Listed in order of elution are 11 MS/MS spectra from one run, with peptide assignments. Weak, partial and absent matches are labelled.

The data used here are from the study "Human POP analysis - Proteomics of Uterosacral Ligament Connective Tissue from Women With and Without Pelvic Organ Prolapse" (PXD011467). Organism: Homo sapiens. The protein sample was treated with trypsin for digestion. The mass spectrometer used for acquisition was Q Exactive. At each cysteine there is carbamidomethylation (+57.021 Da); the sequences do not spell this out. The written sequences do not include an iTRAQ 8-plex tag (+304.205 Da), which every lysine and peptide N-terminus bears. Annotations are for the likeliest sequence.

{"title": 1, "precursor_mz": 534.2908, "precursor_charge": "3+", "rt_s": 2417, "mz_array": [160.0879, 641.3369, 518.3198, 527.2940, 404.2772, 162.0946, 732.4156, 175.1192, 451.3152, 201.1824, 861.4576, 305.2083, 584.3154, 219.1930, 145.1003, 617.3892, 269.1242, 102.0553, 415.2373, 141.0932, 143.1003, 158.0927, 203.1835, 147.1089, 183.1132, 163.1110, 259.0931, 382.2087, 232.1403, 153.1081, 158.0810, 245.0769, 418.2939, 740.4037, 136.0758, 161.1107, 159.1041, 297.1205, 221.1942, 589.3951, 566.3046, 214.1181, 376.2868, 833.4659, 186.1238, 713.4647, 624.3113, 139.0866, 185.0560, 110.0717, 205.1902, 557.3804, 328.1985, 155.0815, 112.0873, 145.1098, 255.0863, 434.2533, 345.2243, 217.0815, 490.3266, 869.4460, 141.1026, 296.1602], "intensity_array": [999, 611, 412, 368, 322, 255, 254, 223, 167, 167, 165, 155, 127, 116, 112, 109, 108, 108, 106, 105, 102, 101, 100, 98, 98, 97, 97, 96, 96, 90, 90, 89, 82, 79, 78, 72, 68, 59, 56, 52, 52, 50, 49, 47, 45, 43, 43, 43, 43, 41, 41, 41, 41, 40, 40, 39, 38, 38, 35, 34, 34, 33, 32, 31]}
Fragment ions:
y1: 175.1192
y2: 232.1403
y3: 345.2243
y5: 527.2940
y6: 584.3154
y7: 641.3369
y8: 740.4037
y9: 869.4460
b1: 404.2772
b2: 518.3198
b3: 617.3892
b4: 732.4156
b5: 861.4576
y1-NH3: 158.0927
y3-NH3: 328.1985
y6-H2O: 566.3046
y7-NH3: 624.3113
a1: 376.2868
a2: 490.3266
a3: 589.3951
a5: 833.4659
NV-CO internal: 186.1238
NV internal: 214.1181
DE-CO internal: 217.0815
DE internal: 245.0769
E(-h2o)AL internal: 296.1602
GGE(-h2o)A internal: 297.1205
imm. E: 102.0553
imm. R-NH3: 112.0873
Putative peptide: VNVDEVGGE(-h2o)ALGR, probability 0.85
Modified residues: dehydration on E9; Monoisotopic mass: 1599.8523 Da; Backbone bonds with an ion: 11 of 12; From protein: Hemoglobin subunit beta (HBB, P68871); Protein's organism: Homo sapiens

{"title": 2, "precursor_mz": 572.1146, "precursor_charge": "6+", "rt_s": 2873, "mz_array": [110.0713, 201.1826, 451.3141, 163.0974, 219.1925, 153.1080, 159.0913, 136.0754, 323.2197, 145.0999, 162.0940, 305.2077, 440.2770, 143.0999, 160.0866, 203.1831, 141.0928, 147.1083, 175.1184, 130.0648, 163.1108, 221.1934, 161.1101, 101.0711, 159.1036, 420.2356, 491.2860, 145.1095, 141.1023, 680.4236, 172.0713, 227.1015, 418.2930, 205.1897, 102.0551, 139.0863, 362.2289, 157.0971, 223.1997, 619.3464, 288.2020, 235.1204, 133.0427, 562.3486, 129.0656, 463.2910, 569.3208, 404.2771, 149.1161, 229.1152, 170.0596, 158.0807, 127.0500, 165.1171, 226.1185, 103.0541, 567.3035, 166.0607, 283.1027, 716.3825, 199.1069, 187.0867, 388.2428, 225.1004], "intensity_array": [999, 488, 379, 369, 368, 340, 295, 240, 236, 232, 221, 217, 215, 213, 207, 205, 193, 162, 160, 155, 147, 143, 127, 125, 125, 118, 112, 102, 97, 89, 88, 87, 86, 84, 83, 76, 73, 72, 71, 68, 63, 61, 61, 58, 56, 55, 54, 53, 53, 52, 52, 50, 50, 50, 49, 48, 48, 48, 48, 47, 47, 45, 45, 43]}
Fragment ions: -
Putative peptide: unknown

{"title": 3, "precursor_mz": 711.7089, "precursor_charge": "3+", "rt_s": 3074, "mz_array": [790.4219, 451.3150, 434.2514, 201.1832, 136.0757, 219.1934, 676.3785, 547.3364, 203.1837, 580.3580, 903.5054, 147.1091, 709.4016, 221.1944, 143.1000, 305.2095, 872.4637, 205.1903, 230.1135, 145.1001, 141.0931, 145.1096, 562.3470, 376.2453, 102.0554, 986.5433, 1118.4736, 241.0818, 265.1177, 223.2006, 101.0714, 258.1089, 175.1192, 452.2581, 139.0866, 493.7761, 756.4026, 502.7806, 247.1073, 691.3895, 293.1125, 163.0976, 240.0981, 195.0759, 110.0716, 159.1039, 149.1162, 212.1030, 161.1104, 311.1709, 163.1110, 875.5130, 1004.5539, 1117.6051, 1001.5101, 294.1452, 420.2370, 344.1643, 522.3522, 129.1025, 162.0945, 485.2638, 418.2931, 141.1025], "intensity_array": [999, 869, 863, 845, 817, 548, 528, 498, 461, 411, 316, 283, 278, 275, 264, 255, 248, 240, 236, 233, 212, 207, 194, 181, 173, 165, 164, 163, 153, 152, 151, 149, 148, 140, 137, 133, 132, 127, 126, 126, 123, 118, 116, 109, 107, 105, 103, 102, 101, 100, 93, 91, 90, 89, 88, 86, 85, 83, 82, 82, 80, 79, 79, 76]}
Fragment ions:
y1: 451.3150
y2: 580.3580
y3: 709.4016
y4: 872.4637
y5: 1001.5101
b1: 434.2514
b2: 547.3364
b3: 676.3785
b4: 790.4219
b5: 903.5054
b6: 1004.5539
y2-H2O: 562.3470
y3-H2O: 691.3895
b6-H2O: 986.5433
a5: 875.5130
TQ-H2O internal: 212.1030
TQ internal: 230.1135
QQ(deam) internal: 258.1089
Q(deam)Y-CO internal: 265.1177
Q(deam)Y internal: 293.1125
imm. Q: 101.0714
imm. E: 102.0554
imm. Y: 136.0757
cleaved tag: 305.2095
Putative peptide: EIENLTQQ(deam)YEEK, probability 0.85 / EIENLTQ(deam)QYEEK, probability 0.10
The site of the modification is ambiguous.
Modified residues: deamidation on Q8; Monoisotopic mass: 2132.1099 Da; Backbone bonds with an ion: 11 of 11; From protein: Myosin-11 (MYH11, P35749); Protein's organism: Homo sapiens

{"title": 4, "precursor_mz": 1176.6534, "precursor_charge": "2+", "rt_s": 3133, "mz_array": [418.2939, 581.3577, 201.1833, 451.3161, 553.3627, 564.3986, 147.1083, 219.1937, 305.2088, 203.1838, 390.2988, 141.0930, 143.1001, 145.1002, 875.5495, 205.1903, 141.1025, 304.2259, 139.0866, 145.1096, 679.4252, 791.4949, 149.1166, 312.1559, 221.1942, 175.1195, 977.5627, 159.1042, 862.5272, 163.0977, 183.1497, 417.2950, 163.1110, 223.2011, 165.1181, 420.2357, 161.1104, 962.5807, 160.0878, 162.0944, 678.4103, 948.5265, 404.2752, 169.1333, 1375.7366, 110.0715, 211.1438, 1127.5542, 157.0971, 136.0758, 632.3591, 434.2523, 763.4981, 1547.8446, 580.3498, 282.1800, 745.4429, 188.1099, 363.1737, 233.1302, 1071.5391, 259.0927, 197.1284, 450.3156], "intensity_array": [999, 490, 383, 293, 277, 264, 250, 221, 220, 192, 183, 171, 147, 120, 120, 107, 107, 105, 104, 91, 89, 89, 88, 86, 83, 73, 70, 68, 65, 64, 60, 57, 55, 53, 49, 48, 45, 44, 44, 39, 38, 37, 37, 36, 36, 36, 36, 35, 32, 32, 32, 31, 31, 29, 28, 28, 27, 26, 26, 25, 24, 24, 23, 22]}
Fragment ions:
y1: 451.3161
y2: 564.3986
y3: 679.4252
y5: 875.5495
y6: 962.5807
y10: 1375.7366
b1: 418.2939
b2: 581.3577
b3: 678.4103
b4: 791.4949
b5: 862.5272
b6: 977.5627
a1: 390.2988
a2: 553.3627
a4: 763.4981
PV-CO internal: 169.1333
PI-CO internal: 183.1497
PV internal: 197.1284
PI internal: 211.1438
PIA internal: 282.1800
PVD internal: 312.1559
imm. Y: 136.0758
cleaved tag: 305.2088
Putative peptide: LYPIAN(deam)GNNQSPVDIK, probability 0.98
Modified residues: deamidation on N6; Monoisotopic mass: 2351.2946 Da; Backbone bonds with an ion: 11 of 15; From protein: Carbonic anhydrase 1 (CA1, P00915); Protein's organism: Homo sapiens

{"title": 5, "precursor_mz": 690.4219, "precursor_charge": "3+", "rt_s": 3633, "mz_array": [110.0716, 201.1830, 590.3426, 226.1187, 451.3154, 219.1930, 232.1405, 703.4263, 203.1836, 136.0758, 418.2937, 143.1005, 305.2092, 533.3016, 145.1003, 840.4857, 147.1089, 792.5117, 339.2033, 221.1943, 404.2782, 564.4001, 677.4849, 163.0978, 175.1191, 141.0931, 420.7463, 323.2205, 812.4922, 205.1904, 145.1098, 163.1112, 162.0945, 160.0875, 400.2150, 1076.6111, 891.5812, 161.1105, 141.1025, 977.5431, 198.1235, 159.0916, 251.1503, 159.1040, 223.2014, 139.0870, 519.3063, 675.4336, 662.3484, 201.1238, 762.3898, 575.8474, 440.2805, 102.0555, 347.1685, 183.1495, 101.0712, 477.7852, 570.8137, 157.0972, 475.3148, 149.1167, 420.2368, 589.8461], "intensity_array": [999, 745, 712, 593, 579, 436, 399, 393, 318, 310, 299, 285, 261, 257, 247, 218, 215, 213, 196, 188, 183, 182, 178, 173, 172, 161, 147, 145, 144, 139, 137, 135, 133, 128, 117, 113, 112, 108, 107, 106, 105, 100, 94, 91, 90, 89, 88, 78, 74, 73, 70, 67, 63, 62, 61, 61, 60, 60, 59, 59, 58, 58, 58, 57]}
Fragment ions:
y1: 451.3154
y2: 564.4001
y3: 677.4849
y4: 792.5117
y5: 891.5812
b1: 418.2937
b2: 475.3148
b3: 590.3426
b4: 703.4263
b5: 840.4857
b5++: 420.7463
b7++: 533.3016
b8++: 589.8461
a4: 675.4336
a5: 812.4922
PQI internal: 339.2033
imm. Q: 101.0712
imm. H: 110.0716
cleaved tag: 305.2092
Putative peptide: IGDLHPQIVN(deam)LLK, probability 0.99
Modified residues: deamidation on N10; Monoisotopic mass: 2068.2506 Da; Backbone bonds with an ion: 11 of 12; From protein: Collagen alpha-3(VI) chain (COL6A3, P12111); Protein's organism: Homo sapiens

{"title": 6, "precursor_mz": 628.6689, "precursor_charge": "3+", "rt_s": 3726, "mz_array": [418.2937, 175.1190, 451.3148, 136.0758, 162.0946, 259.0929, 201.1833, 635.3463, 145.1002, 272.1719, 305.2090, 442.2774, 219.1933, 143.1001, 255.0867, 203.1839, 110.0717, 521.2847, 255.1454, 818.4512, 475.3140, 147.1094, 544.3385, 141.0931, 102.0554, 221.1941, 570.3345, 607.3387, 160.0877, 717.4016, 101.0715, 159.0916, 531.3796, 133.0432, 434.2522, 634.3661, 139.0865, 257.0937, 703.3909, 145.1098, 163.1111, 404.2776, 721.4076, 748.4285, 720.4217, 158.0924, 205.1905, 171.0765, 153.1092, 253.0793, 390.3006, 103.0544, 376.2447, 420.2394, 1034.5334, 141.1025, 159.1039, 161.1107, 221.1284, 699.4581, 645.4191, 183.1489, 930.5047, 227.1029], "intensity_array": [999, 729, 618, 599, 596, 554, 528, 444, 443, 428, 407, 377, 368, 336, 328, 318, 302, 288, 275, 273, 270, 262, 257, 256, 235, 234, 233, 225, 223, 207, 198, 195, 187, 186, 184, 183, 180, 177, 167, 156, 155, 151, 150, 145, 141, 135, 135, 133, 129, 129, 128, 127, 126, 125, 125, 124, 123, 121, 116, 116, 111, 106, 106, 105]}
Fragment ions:
y1: 175.1190
y2: 272.1719
y4: 442.2774
y5: 570.3345
y6: 717.4016
y7: 818.4512
y9: 1034.5334
b1: 418.2937
b2: 475.3140
b3: 635.3463
b4: 748.4285
y1-NH3: 158.0924
y2-NH3: 255.1454
a1: 390.3006
imm. Q: 101.0715
imm. E: 102.0554
imm. C(cam): 133.0432
Putative peptide: IGCLTSETFQGLPR with an M+1 precursor, probability 0.99
Modified residues: only the fixed ones; Monoisotopic mass: 1881.9925 Da; Backbone bonds with an ion: 11 of 13; From protein: Adhesion G protein-coupled receptor A2 (ADGRA2, Q96PE1); Protein's organism: Homo sapiens

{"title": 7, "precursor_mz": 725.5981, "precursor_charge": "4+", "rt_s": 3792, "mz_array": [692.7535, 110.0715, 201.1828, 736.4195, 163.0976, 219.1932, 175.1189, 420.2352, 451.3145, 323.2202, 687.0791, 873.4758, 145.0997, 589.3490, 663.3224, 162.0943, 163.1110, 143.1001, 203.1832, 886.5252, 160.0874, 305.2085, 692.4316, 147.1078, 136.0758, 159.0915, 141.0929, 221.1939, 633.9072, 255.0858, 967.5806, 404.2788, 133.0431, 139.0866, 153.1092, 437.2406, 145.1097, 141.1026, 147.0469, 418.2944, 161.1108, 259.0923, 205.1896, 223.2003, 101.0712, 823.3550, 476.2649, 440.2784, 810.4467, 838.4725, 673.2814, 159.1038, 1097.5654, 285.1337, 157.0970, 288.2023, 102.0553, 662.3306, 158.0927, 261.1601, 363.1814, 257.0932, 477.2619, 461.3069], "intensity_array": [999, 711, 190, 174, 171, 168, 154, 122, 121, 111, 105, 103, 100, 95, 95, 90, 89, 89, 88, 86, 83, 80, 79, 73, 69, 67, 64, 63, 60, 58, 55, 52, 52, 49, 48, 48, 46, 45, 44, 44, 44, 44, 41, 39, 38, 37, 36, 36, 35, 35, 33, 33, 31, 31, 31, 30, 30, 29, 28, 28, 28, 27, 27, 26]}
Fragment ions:
y1: 175.1189
y3: 363.1814
y4: 476.2649
y5: 589.3490
y6: 736.4195
y7: 873.4758
y7++: 437.2406
y9: 1097.5654
b1: 420.2352
b2: 477.2619
b4: 663.3224
b5: 823.3550
b9++: 673.2814
y1-NH3: 158.0927
imm. Q: 101.0712
imm. H: 110.0715
imm. C(cam): 133.0431
Putative peptide: N(deam)GADCPCHQLDNLSHHFLIMGR with an M+2 precursor, probability 0.90
Modified residues: deamidation on N1; Monoisotopic mass: 2896.3474 Da; Backbone bonds with an ion: 12 of 21; From protein: Secreted frizzled-related protein 1 (SFRP1, Q8N474); Protein's organism: Homo sapiens

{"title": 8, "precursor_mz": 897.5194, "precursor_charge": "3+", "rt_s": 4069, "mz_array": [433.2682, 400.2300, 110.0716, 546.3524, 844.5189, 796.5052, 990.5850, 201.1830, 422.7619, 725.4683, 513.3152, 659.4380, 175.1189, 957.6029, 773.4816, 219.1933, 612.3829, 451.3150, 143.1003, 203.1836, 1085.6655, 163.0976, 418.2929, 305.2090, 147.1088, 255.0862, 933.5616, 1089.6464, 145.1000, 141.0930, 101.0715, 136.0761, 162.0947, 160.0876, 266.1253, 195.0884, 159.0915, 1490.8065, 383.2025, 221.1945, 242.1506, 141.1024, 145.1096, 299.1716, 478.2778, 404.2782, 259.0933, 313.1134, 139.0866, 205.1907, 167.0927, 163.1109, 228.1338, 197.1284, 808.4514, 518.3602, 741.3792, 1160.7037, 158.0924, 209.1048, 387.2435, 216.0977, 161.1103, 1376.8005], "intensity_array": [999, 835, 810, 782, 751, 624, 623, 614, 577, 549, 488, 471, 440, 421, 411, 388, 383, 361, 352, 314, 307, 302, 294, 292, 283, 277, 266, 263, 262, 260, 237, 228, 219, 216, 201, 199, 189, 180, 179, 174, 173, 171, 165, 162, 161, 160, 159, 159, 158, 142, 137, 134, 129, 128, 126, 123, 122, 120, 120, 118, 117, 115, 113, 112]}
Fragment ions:
y1: 175.1189
y4: 400.2300
y5: 513.3152
y6: 612.3829
y7: 725.4683
y8: 796.5052
y9: 933.5616
y10: 990.5850
y11: 1089.6464
y15: 1490.8065
b1: 433.2682
b2: 546.3524
b3: 659.4380
b4: 773.4816
b5: 844.5189
b6: 957.6029
b7: 1085.6655
y1-NH3: 158.0924
y4-NH3: 383.2025
a2: 518.3602
GH-CO internal: 167.0927
GH internal: 195.0884
HA internal: 209.1048
NT internal: 216.0977
IN internal: 228.1338
LQ internal: 242.1506
GHA internal: 266.1253
INA internal: 299.1716
imm. Q: 101.0715
imm. H: 110.0716
Putative peptide: QLINALQIN(deam)NTAVGHALVLPAGR with an M+2 precursor, probability 0.60 / QLINALQINN(deam)TAVGHALVLPAGR with an M+2 precursor, probability 0.30
From protein: Collagen alpha-3(VI) chain (COL6A3, P12111); Protein's organism: Homo sapiens

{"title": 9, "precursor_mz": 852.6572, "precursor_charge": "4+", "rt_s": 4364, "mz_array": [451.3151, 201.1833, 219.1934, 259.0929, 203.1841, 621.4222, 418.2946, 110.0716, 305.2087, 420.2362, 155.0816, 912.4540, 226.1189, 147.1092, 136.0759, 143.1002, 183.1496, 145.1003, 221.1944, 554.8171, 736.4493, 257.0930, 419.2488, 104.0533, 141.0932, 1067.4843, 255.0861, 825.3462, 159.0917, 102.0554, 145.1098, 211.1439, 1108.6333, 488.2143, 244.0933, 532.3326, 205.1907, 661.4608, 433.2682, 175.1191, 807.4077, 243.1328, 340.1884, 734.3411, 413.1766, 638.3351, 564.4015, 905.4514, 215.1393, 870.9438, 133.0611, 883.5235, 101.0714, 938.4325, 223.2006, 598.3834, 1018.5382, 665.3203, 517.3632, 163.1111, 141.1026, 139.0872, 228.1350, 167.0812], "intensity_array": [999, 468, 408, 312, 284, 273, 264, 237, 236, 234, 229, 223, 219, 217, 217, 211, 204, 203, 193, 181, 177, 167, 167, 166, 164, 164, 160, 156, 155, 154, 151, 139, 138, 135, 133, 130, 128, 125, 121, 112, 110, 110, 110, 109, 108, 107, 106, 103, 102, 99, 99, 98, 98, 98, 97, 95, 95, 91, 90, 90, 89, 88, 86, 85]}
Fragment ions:
y1: 451.3151
y2: 564.4015
y3: 621.4222
y4: 736.4493
y5: 883.5235
y8: 1108.6333
y8++: 554.8171
b1: 420.2362
b3: 665.3203
b4: 825.3462
b5: 938.4325
b6: 1067.4843
PGA internal: 226.1189
PLE internal: 340.1884
PGAFD internal: 488.2143
imm. E: 102.0554
imm. M: 104.0533
Putative peptide: N(deam)MNCIEMGGNPLENSGFEPGAFDGLK, probability 0.65 / NMN(deam)CIEMGGNPLENSGFEPGAFDGLK, probability 0.20
The site of the modification is ambiguous.
From protein: Biglycan (BGN, P21810); Protein's organism: Homo sapiens

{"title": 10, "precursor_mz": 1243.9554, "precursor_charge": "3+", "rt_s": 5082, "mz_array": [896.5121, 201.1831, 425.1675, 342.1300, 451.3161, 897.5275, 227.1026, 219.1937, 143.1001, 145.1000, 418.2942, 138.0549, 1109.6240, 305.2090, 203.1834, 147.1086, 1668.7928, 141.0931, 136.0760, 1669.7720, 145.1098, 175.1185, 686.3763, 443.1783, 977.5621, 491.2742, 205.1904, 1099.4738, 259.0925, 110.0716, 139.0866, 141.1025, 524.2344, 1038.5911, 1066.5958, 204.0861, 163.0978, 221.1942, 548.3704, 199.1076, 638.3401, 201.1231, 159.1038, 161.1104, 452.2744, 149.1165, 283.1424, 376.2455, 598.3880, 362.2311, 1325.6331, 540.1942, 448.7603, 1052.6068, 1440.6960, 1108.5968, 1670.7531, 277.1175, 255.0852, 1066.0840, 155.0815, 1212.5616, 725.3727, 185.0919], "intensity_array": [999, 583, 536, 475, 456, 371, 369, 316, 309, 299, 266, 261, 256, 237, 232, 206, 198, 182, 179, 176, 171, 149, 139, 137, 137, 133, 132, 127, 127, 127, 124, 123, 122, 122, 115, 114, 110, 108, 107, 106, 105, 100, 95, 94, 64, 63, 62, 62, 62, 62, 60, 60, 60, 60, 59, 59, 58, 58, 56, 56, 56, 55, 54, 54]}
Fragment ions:
y1: 451.3161
y2: 598.3880
y5: 896.5121
y5++: 448.7603
y7: 1052.6068
y8: 1109.6240
y10++: 686.3763
b1: 362.2311
b2: 491.2742
b3: 638.3401
b4: 725.3727
b8: 1099.4738
b9: 1212.5616
b10: 1325.6331
b11: 1440.6960
b13: 1668.7928
y6-H2O: 977.5621
DPE internal: 342.1300
PEDT internal: 443.1783
imm. Y: 136.0760
cleaved tag: 305.2090
Putative peptide: GEFSGDDSLLDLDPEDTVFYVGGVPSNFK with an M+2 precursor, probability 0.99
Modified residues: only the fixed ones; Monoisotopic mass: 3726.8402 Da; Backbone bonds with an ion: 15 of 28; From protein: Laminin subunit alpha-4 (LAMA4, Q16363); Protein's organism: Homo sapiens

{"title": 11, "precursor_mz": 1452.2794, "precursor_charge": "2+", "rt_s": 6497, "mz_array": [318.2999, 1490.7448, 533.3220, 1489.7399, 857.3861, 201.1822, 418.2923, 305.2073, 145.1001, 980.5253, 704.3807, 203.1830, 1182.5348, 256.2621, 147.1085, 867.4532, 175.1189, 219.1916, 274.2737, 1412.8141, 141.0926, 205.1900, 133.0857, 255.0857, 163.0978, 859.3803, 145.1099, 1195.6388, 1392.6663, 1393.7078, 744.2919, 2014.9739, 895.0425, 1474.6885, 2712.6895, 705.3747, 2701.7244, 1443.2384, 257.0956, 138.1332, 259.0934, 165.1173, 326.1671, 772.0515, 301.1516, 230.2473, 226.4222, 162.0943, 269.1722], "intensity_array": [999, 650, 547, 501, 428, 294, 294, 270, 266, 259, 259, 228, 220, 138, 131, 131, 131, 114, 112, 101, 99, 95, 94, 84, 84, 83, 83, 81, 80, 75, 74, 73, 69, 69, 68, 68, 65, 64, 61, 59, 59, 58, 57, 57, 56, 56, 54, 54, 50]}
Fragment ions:
y1: 175.1189
y5: 744.2919
y6: 857.3861
y9: 1182.5348
y11: 1392.6663
y12: 1489.7399
b1: 418.2923
b2: 533.3220
b4: 704.3807
b5: 867.4532
b6: 980.5253
b7: 1412.8141
PLD internal: 326.1671
cleaved tag: 305.2073
y12 isotope: 1490.7448
Putative peptide: LDGNYLKPPIPLDLMMCFR with an M+2 precursor, probability 0.99
Modified residues: only the fixed ones; Monoisotopic mass: 2900.5576 Da; Backbone bonds with an ion: 11 of 18; From protein: Prolargin (PRELP, P51888); Protein's organism: Homo sapiens